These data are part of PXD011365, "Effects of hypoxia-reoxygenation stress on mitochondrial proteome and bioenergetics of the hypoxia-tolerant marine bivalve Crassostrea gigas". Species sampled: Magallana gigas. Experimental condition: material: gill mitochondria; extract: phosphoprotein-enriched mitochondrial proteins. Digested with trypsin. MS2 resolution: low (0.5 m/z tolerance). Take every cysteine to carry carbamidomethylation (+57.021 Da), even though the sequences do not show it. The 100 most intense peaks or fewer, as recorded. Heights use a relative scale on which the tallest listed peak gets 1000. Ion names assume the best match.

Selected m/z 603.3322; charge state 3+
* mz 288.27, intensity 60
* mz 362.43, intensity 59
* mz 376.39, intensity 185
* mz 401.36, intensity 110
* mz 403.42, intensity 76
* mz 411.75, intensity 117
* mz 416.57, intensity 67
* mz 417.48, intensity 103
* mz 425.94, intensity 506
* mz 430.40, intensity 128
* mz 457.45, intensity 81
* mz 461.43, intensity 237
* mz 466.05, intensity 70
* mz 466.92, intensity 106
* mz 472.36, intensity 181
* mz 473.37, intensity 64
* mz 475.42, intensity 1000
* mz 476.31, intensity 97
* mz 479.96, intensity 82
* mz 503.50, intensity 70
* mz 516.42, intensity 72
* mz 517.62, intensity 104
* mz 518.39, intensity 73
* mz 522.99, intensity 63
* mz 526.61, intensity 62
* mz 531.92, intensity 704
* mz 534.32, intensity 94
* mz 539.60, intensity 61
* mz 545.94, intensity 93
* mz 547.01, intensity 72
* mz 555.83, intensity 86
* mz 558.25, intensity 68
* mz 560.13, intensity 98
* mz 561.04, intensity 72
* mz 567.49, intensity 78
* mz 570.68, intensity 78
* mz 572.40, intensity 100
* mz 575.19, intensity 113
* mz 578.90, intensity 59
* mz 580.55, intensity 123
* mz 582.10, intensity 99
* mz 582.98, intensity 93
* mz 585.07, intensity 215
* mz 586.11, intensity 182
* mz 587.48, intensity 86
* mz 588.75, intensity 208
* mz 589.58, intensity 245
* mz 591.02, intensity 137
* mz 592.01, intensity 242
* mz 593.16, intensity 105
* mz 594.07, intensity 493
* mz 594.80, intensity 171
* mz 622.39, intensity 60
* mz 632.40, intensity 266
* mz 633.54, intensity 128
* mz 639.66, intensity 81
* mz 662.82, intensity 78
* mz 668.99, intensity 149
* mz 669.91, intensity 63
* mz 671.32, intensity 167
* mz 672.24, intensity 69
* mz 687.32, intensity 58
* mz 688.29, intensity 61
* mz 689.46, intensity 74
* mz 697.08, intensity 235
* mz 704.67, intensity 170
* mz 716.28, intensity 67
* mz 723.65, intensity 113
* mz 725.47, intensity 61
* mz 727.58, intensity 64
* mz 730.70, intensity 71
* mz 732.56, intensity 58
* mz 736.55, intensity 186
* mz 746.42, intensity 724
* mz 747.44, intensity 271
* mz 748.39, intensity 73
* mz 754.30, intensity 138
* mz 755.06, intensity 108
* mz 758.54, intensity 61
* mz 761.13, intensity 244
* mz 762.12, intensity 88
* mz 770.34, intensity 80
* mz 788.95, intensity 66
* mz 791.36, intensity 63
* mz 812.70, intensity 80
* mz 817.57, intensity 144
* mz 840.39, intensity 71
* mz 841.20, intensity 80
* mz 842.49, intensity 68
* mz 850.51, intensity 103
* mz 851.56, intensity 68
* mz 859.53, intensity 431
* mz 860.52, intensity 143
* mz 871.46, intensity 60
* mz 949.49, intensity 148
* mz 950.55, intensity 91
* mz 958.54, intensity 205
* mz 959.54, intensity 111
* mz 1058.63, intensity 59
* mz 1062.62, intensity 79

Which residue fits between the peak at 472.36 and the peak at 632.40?
Between the peaks lies a gap of 160.04, matching cysteine (C) with carbamidomethylation, for which the residue mass is 160.03.

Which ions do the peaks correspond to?
288.27 [y_2], 376.39 [b_6++], 401.36 [y_3], 425.94 [b_7++], 430.40 [y_7++], 472.36 [y_4], 473.37 [y_4 M+1], 475.42 [b_8++], 479.96 [y_8++], 531.92 [b_9++], 588.75 [b_10++], 594.07 [y_10++], 622.39 [b_5], 632.40 [y_5], 633.54 [y_5 M+1], 668.99 [b_11++], 704.67 [b_12++], 746.42 [y_6], 747.44 [y_6 M+1], 761.13 [b_13++], 817.57 [b_14++], 842.49 [y_7-NH3], 850.51 [b_7], 851.56 [b_7 M+1], 859.53 [y_7], 860.52 [y_7 M+1], 949.49 [b_8], 950.55 [b_8 M+1], 958.54 [y_8], 959.54 [y_8 M+1], 1062.62 [b_9]

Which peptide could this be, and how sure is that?
KLQDHEVVINCAIIR
Confidence: 0.99

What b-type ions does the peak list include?
b5, b6, b7, b8, b9, b10, b11, b12, b13 and b14.

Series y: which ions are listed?
y2, y3, y4, y5, y6, y7, y8 and y10.